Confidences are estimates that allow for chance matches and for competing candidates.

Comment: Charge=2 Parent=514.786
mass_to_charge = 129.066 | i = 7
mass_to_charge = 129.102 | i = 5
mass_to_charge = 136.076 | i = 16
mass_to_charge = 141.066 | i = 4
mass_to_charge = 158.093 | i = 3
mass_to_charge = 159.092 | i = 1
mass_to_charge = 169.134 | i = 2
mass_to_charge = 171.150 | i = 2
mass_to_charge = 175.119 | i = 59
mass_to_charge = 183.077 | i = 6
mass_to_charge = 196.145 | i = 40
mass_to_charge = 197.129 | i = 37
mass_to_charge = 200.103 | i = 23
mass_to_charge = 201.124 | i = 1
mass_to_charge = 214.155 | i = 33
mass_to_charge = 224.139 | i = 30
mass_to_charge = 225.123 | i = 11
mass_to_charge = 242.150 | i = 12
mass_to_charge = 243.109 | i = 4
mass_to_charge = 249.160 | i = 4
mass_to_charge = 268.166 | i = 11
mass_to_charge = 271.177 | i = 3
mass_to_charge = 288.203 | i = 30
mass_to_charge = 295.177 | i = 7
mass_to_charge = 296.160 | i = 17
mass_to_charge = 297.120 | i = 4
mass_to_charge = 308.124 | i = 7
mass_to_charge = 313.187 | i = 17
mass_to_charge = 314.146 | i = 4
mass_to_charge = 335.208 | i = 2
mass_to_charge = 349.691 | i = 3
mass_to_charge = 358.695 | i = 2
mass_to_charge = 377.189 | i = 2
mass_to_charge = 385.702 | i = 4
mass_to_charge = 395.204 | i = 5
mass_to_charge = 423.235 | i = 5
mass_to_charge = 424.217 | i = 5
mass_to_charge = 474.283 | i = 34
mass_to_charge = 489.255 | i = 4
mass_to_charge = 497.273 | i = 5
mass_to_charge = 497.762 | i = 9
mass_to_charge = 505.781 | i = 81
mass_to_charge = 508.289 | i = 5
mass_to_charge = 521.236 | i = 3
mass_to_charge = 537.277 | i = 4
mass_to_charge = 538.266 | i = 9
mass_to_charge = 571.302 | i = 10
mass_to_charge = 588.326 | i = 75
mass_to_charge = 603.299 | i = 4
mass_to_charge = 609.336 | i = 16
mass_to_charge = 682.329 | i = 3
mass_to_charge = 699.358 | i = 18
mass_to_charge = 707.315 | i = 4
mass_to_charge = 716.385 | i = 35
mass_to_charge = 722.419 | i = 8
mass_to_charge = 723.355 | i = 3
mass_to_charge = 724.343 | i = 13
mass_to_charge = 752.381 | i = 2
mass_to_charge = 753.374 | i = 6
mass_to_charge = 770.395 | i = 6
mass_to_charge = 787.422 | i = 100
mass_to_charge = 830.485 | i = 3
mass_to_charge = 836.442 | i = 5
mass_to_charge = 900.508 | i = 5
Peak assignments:
158.093  y1-NH3
159.092  immonium W
175.119  y1
200.103  internal-AQ
214.155  a2
224.139  b2-H2O
225.123  b2-NH3
242.150  b2
243.109  internal-QN
271.177  y2-NH3
288.203  y2
295.177  b3-H2O
296.160  b3-NH3
313.187  b3
314.146  internal-AQN
358.695  y5^2
385.702  y6-NH3^2
423.235  b4-H2O
424.217  b4-NH3
474.283  y3
505.781  precursor-H2O^2
537.277  b5-H2O
538.266  b5-NH3
571.302  y4-NH3
588.326  y4
699.358  y5-NH3
716.385  y5
723.355  b6-H2O
724.343  b6-NH3
770.395  y6-NH3
787.422  y6
836.442  b7-H2O
900.508  y7
Peptide: QLAQNWIR
Conf.: secure, 99%
Modifications: none
Formula: C46H73N15O12
Explained intensity: 74%
Bonds covered: 7 of 7
Source protein: Trehalase (TREH, O43280)
Residues: 493-500
Organism: Homo sapiens
Observed mass: 1027.557 Da
Order not fixed by the main ion series: none

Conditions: Sampled organism(s): Homo sapiens. Which fragmentation method? HCD.